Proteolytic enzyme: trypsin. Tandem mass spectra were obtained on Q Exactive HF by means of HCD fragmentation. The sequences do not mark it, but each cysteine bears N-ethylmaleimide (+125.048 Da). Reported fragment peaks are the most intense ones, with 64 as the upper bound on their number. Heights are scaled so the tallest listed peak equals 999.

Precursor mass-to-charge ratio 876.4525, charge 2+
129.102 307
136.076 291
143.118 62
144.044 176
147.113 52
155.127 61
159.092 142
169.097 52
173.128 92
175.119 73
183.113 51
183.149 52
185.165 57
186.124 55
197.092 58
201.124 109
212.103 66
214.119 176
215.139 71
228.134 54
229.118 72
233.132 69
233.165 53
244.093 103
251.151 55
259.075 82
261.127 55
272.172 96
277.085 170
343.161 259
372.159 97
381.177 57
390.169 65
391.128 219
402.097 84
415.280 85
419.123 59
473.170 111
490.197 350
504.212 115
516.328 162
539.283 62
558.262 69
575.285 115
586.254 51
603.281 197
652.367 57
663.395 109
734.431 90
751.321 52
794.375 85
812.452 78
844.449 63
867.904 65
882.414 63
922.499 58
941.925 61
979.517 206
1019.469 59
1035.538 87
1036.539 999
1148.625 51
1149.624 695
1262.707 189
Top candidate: VNEM[+15.9949]IIGGGMAFTFLK[+8.0142]
Reliability: 0.99
Other possibilities: none in contention
PTMs: oxidation on M4 and a heavy SILAC label on K16
Elemental formula: C73[13C]6H126N16[15N]2O22S2
Theoretical neutral mass: 1750.8877 Da
Mass error: +1.5 ppm
Share of listed intensity explained: 65%
Backbone bonds with an ion: 12 of 15
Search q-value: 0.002
Measured neutral mass: 1750.890 Da
Residues the ladder does not order: V1-N2, G9-M10, F14-L15
What each peak is: 155.127 y1, 415.280 y3, 516.328 y4, 663.395 y5, 734.431 y6, 922.499 y8, 979.517 y9, 1036.539 y10, 1149.624 y11, 1262.707 y12, 214.119 b2, 343.161 b3, 490.197 b4, 603.281 b5, 197.092 b2-17, 473.170 b4-17, 539.283 b5-64, 586.254 b5-17, 652.367 b6-64, 186.124 a2, 575.285 a5, 844.449 p-64^2, 228.134 internal IGG, 233.132 internal M[+15.9949]I-28, 244.093 internal NE, 259.075 internal EM[+15.9949]-18, 261.127 internal M[+15.9949]I, 277.085 internal EM[+15.9949], 372.159 internal EM[+15.9949]I-18, 390.169 internal EM[+15.9949]I, 391.128 internal NEM[+15.9949], 504.212 internal NEM[+15.9949]I